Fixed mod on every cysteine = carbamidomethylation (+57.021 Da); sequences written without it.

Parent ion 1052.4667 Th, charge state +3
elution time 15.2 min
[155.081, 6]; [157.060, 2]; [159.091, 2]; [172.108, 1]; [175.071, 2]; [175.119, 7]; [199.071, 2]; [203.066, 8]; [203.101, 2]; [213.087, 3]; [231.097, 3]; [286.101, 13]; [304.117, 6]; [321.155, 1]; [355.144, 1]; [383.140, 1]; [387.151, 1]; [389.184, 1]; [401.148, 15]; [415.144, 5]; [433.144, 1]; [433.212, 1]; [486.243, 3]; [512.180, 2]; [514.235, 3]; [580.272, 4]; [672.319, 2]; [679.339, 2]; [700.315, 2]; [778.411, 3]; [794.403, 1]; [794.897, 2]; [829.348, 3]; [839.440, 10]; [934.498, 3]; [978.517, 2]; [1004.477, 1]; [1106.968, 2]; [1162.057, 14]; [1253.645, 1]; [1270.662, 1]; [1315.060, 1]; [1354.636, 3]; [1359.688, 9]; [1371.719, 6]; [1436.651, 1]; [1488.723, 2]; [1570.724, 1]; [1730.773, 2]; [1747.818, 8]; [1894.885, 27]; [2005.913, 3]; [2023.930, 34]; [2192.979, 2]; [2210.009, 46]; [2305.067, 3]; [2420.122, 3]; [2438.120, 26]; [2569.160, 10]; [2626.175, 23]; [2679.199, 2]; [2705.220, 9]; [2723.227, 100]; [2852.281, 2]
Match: SDTEPGMDLWEFCSETFQRPYQYLR (99%)
Molecular formula: C140H199N35O45S2 | Error: -0.6 ppm | Bond coverage: 16 of 24 | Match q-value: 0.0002
Matched peaks: 155.081 is PG internal, 159.091 is imm W, 175.071 is a2, 175.119 is y1, 203.066 is b2, 203.101 is TE-CO internal, 213.087 is TE-H2O internal, 231.097 is TE internal, 286.101 is b3-H2O, 304.117 is b3, 389.184 is PYQ internal, 401.148 is PGMD internal, 415.144 is b4-H2O, 514.235 is PGMDL internal, 700.315 is PGMDLW internal, 794.403 is y12++, 794.897 is y12++ iso1, 839.440 is y6, 978.517 is y7-NH3, 1162.057 is y17++, 1253.645 is y9-NH3, 1270.662 is y9, 1371.719 is y10, 1747.818 is y13, 1894.885 is y14, 2005.913 is y15-H2O, 2023.930 is y15, 2192.979 is y16-NH3, 2210.009 is y16, 2305.067 is y17-H2O, 2420.122 is y18-H2O, 2438.120 is y18, 2569.160 is y19, 2626.175 is y20, 2705.220 is y21-H2O, 2723.227 is y21, 2852.281 is y22

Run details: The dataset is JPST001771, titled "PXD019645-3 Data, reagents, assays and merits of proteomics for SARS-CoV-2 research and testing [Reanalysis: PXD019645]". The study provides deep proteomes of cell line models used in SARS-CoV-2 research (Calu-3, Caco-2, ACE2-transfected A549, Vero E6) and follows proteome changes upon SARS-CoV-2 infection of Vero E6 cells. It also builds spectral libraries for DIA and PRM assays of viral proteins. The sample: material: cells. Digestion was done with trypsin. Acquired on Orbitrap Fusion Lumos.